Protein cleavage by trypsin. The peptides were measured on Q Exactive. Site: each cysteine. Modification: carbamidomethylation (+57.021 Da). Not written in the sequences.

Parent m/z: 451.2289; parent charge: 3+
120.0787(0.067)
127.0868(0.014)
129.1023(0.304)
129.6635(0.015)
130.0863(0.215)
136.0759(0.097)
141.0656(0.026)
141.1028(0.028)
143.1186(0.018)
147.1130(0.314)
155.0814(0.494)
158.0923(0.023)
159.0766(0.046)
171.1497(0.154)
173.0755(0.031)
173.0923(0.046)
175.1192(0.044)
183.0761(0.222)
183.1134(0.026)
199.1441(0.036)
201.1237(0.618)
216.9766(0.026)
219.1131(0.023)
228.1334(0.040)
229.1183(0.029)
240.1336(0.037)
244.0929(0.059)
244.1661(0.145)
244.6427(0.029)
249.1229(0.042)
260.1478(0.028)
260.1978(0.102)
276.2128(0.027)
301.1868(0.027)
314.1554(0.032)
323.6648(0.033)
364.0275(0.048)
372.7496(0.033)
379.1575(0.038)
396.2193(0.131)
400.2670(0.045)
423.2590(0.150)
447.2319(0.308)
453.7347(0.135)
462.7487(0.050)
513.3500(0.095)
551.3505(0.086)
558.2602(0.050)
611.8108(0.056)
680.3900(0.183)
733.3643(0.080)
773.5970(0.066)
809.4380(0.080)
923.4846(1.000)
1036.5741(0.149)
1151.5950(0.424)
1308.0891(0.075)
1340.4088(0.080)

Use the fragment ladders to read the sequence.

Precursor m/z 451.2289 at 3+ works out to 1350.665 Da neutral mass.

y ladder (C-terminus first), start = water + proton (19.018):
y1 147.1130: +128.0952 = K
y2 260.1978: +113.0848 = L/I
y3 423.2590: +163.0612 = Y
y4 551.3505: +128.0915 = K
y5 680.3900: +129.0395 = E
y6 809.4380: +129.0480 = E
y7 923.4846: +114.0466 = N
y8 1036.5741: +113.0895 = L/I
y9 1151.5950: +115.0209 = D
From: last y ion; to: whole peptide (MH+); difference: 200.08 = a gap, perhaps A + E

From these steps alone: [gap 200.08]DLNEEKYLK. Any L could be I.

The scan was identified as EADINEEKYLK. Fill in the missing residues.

200.08 Da is EA, whose residues add up to 200.080.
Calculated mass 1350.667 Da; observed 1350.665 Da.

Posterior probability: 99%
Marked peaks:
m/z 147.1130: y1
m/z 260.1978: y2
m/z 423.2590: y3
m/z 551.3505: y4
m/z 680.3900: y5
m/z 809.4380: y6
m/z 923.4846: y7
m/z 1036.5741: y8
m/z 1151.5950: y9
m/z 611.8108: y10 2+
m/z 129.1023: y1-H2O
m/z 130.0863: y1-NH3
m/z 396.2193: y6-H2O 2+
m/z 453.7347: y7-NH3 2+
m/z 183.0761: b2-H2O
m/z 173.0923: a2
m/z 201.1237: int DI-CO
m/z 228.1334: int IN
m/z 229.1183: int DI
m/z 244.0929: int NE
m/z 136.0759: imm(Y)